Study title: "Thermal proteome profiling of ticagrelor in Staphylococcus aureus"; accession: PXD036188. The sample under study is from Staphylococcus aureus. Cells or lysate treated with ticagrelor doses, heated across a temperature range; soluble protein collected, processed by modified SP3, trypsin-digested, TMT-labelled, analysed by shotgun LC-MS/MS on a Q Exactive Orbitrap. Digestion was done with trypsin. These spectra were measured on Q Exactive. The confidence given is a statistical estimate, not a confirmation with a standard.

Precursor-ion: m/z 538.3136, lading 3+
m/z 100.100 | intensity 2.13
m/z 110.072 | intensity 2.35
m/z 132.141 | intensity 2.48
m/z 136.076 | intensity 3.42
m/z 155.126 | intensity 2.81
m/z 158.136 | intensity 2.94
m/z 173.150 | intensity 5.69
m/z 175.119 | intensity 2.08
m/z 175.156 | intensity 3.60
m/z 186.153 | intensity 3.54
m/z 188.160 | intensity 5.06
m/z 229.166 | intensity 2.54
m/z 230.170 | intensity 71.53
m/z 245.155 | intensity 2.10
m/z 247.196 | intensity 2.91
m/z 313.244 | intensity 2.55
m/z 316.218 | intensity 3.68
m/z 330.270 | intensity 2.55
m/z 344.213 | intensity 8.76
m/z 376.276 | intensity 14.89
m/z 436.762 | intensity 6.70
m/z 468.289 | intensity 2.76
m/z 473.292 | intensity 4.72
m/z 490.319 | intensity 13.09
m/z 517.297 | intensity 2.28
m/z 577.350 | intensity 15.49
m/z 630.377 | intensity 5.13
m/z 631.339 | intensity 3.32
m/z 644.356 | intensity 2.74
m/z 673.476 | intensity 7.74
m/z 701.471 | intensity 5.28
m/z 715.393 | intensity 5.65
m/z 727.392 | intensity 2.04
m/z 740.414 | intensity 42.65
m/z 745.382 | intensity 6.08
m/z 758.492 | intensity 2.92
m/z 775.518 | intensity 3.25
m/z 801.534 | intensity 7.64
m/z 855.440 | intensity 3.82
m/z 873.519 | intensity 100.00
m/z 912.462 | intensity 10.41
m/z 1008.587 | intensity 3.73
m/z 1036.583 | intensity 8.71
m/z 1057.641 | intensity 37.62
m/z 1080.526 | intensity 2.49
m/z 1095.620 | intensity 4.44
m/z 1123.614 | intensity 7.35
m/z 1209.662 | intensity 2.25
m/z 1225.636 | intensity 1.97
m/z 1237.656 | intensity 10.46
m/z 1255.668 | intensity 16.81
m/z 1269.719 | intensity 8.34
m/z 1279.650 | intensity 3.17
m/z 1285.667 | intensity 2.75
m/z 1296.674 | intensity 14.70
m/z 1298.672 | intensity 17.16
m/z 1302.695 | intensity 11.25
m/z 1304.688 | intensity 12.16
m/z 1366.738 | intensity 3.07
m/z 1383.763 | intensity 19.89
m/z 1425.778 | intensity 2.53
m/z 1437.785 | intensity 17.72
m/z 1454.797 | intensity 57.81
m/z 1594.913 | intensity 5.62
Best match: (tmt)-NK(tmt)GDYSNK(tmt) - 99%
Elemental formula: C62[13C]12H120N15[15N]3O21; Theoretical neutral mass: 1611.9189 Da; Error: +0.0 ppm; Bonds covered: 7 of 7; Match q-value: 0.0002; Residues the ladder does not order: none
Assignments: 136.076: imm(Y); 230.170: cleaved tag; 316.218: a1; 344.213: b1; 376.276: y1; 473.292: y2-NH3; 490.319: y2; 577.350: y3; 673.476: a2; 701.471: b2; 740.414: y4; 758.492: b3; 855.440: y5; 873.519: b4; 912.462: y6; 1008.587: a5; 1036.583: b5; 1095.620: a6; 1123.614: b6; 1209.662: a7; 1237.656: b7; 1269.719: y7